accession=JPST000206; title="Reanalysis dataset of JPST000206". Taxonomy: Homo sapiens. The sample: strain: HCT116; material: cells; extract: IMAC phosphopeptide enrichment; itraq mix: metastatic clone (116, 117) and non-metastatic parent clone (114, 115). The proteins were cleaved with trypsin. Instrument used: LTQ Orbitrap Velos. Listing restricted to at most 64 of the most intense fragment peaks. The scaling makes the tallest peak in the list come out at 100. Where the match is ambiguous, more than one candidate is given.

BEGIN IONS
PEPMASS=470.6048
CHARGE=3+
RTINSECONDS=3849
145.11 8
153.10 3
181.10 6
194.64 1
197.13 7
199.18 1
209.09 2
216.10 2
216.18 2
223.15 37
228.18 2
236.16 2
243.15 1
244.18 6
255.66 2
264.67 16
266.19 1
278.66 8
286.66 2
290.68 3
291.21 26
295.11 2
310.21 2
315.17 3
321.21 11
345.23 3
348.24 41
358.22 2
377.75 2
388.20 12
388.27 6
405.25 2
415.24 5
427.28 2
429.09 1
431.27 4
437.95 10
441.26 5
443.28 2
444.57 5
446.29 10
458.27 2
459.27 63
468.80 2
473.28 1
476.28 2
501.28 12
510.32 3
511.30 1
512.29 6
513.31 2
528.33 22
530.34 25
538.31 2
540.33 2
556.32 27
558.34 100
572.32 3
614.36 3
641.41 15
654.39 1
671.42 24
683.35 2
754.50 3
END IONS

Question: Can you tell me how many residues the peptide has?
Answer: Residue count: 10.

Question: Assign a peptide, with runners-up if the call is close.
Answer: {"[iTRAQ4plex]-VTNVLIT[Phospho]PGK[iTRAQ4plex]": "99%"}

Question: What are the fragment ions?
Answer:
| m/z | ion |
|---|---|
| 145.11 | whole tag |
| 216.10 | internal TN |
| 216.18 | a1 |
| 223.15 | y3++ |
| 244.18 | b1 |
| 264.67 | y4-H3PO4++ |
| 291.21 | y1 |
| 295.11 | internal IT[Phospho] |
| 315.17 | internal TNV |
| 321.21 | y5-H3PO4++ |
| 345.23 | b2 |
| 348.24 | y2 |
| 377.75 | y6-H3PO4++ |
| 427.28 | y3-H2O |
| 431.27 | a3 |
| 437.95 | precursor-H3PO4+++ |
| 441.26 | b3-H2O |
| 459.27 | b3 |
| 528.33 | y4-H3PO4 |
| 530.34 | a4 |
| 540.33 | b4-H2O |
| 558.34 | b4 |
| 641.41 | y5-H3PO4 |
| 654.39 | b5-NH3 |
| 671.42 | b5 |
| 754.50 | y6-H3PO4 |

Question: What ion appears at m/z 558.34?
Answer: For m/z 558.34, the assignment is b4: the first 4 residues (VTNV), charge 1+.

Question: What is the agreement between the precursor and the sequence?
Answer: With a calculated m/z of 470.6051, the error comes to -0.6 ppm.

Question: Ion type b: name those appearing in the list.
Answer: b1, b2, b3, b4 and b5.